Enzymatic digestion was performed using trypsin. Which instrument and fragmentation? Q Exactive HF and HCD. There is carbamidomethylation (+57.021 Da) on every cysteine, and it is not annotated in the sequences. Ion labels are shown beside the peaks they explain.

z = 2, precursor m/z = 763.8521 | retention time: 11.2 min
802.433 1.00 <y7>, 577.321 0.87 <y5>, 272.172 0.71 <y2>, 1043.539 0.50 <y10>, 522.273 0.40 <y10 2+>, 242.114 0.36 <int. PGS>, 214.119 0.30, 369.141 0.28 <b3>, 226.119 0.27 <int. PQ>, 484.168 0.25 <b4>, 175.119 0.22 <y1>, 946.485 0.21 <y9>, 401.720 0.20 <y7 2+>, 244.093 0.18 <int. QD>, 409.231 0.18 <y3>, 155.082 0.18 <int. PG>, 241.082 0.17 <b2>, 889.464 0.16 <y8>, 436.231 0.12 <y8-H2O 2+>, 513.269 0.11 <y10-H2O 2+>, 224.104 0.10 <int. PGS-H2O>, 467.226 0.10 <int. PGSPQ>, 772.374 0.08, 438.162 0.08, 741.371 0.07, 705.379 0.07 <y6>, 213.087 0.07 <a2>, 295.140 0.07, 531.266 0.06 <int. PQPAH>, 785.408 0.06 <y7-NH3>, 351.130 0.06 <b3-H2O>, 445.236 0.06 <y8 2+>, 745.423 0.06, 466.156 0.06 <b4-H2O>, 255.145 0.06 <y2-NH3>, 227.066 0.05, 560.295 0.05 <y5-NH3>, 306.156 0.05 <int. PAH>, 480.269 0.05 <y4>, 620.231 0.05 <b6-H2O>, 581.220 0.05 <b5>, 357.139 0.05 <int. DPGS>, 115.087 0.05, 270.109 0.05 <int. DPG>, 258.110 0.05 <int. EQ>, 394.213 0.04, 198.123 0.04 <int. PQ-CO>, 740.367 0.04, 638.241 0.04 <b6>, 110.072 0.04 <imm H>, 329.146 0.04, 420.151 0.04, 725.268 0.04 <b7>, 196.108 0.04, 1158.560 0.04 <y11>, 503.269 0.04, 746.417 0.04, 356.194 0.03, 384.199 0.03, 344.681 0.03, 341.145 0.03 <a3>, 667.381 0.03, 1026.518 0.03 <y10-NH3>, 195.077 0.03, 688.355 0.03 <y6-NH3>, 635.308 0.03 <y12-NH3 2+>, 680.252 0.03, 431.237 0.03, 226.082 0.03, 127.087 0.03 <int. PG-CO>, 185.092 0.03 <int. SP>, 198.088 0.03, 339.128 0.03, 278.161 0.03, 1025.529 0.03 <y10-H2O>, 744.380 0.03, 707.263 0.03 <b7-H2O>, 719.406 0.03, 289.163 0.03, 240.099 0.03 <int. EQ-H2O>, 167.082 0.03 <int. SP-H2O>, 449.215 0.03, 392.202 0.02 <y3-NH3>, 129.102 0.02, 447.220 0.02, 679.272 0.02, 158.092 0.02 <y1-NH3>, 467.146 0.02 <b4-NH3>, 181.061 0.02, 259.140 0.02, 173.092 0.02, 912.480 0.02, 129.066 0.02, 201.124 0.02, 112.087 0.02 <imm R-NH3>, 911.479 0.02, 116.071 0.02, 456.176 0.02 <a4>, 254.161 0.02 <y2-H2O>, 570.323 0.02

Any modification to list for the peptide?
Yes. Mods: cyclisation to pyroglutamate on the N-terminus.

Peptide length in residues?
Residue count: 14.

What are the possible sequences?
(-17.03)-QEQDPGSPQPAHPR (secure)

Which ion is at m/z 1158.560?
Peak m/z 1158.560 -> y11: the last 11 residues (DPGSPQPAHPR), charge 1+.

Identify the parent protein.
Drebrin like (A0ABI7X7M6), residues 328 to 341; the same sequence is also encoded elsewhere (other genes: 8).

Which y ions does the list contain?
y1, y2, y3, y4, y5, y6, y7, y8, y9, y10 and y11.

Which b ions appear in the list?
b2, b3, b4, b5, b6 and b7.